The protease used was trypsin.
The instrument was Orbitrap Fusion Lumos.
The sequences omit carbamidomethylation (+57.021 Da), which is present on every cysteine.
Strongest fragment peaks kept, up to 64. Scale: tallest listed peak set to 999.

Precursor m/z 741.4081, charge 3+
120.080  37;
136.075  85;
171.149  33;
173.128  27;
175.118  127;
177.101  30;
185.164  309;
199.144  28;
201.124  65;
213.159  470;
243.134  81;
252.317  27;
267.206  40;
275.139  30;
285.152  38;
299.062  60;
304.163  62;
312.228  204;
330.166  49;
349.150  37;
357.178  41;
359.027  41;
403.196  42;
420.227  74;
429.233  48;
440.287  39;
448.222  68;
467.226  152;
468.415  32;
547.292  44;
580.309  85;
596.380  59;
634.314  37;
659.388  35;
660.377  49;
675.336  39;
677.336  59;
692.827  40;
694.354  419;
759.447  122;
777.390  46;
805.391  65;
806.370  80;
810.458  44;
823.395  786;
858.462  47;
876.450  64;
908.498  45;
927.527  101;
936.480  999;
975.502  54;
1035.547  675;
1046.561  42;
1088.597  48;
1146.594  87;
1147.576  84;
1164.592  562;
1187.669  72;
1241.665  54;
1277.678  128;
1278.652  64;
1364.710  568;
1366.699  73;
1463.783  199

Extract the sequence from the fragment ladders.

The precursor is at m/z 741.4081, its charge is 3+, and its neutral mass is 2221.202 Da.

The y ions, taken from the C-terminus, build up from water plus a proton (19.018):
y1 175.118: +156.100 = R
y2 304.163: +129.045 = E
y3 467.226: +163.063 = Y
y4 580.309: +113.083 = L/I
y5 694.354: +114.045 = N
y6 823.395: +129.041 = E
y7 936.480: +113.085 = L/I
y8 1035.547: +99.067 = V
y9 1164.592: +129.045 = E
y10 1277.678: +113.086 = L/I
y11 1364.710: +87.032 = S
y12 1463.783: +99.073 = V
The last y ion falls 758.43 short of MH+, which corresponds to a gap, left open

b series (read from the N-terminus; start 1.007, a proton):
b2 213.159: +212.152 = a gap (could be L/I + V, in either order)
b3 312.228: +99.069 = V
b? 596.380: +284.152 = a gap (could be Q + R, in either order)
b? 759.447: +163.067 = Y
b? 1187.669: +428.222 = a gap, left open

Together the steps give <212.152>V<284.152>YVSLEVLENLYER, with each open stretch written as its mass. Any L could be I.

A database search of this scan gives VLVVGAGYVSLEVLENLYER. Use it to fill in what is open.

212.152 = VL (calculated 212.152)
284.152 = VGAG (calculated 284.148)
The peptide's calculated mass is 2221.199 Da.

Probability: 0.99
Peak identities: y7 = 936.480; y6 = 823.395; y8 = 1035.547; y11 = 1364.710; y9 = 1164.592; b2 = 213.159; y5 = 694.354; a2 = 185.164; b3 = 312.228; y12 = 1463.783; y3 = 467.226; y10 = 1277.678; y1 = 175.118; b8 = 759.447; b10-H2O = 927.527; y4 = 580.309; Imm-Y = 136.075; y9-NH3 = 1147.576; internal-LE = 243.134; y6-NH3 = 806.370; b12 = 1187.669; internal-SL = 201.124; y6-H2O = 805.391; y2 = 304.163; b7 = 596.380; internal-SLE = 330.166; internal-VSLE = 429.233; y6-H2O²⁺ = 403.196; internal-LEN = 357.178; internal-GAGY = 349.150; internal-VV-CO = 171.149; internal-VV = 199.144; internal-SL-CO = 173.128